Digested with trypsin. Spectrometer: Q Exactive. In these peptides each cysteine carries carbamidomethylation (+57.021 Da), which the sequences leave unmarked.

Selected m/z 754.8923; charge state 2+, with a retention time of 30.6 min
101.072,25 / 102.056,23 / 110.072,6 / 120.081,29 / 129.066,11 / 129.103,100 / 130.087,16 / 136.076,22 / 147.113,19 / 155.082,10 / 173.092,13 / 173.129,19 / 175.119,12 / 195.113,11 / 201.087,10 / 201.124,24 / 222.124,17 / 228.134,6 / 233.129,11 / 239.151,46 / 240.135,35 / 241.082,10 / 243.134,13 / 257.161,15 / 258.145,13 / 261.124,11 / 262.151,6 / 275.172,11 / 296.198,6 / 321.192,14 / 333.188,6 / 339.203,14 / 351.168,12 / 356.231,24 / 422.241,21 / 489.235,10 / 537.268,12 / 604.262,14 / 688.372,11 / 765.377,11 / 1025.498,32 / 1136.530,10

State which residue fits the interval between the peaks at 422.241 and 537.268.
The peaks are 115.027 apart, matching aspartate (D) with residue mass 115.027.

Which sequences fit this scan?
QKVQPYLDDFQK (0.99)

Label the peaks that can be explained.
101.072 [a1], 120.081 [immonium F], 129.103 [y1-H2O], 130.087 [y1-NH3], 136.076 [immonium Y], 147.113 [y1], 228.134 [internal VQ], 233.129 [internal PY-CO], 239.151 [b2-H2O], 240.135 [b2-NH3], 257.161 [b2], 258.145 [y2-NH3], 261.124 [internal PY], 275.172 [y2], 339.203 [b3-NH3], 356.231 [b3], 422.241 [y3], 489.235 [internal PYLD], 537.268 [y4], 604.262 [internal PYLDD], 765.377 [y6], 1025.498 [y8], 1136.530 [y9-NH3]

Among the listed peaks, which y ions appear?
y1, y2, y3, y4, y6 and y8.